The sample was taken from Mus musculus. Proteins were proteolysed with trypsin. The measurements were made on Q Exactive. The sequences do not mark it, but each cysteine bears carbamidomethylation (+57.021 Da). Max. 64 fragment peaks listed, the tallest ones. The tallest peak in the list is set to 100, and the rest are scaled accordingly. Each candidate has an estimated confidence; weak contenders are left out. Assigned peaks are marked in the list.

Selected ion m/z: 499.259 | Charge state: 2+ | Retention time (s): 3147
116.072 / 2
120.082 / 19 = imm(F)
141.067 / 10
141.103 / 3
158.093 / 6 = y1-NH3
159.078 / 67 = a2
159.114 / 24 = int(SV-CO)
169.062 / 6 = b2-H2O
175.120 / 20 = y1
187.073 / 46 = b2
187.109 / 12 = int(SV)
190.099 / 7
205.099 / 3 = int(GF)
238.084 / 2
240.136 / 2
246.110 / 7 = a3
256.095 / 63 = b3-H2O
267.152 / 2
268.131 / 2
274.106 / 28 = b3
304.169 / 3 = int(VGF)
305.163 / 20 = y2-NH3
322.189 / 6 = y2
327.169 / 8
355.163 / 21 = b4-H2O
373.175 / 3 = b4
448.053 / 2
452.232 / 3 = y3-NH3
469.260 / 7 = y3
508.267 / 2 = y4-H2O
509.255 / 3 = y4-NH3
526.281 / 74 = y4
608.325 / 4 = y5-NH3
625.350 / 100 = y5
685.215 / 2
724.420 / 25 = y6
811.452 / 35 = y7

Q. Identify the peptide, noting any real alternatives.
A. DASVVGFFR
Match confidence: 99%
Close rivals: n/a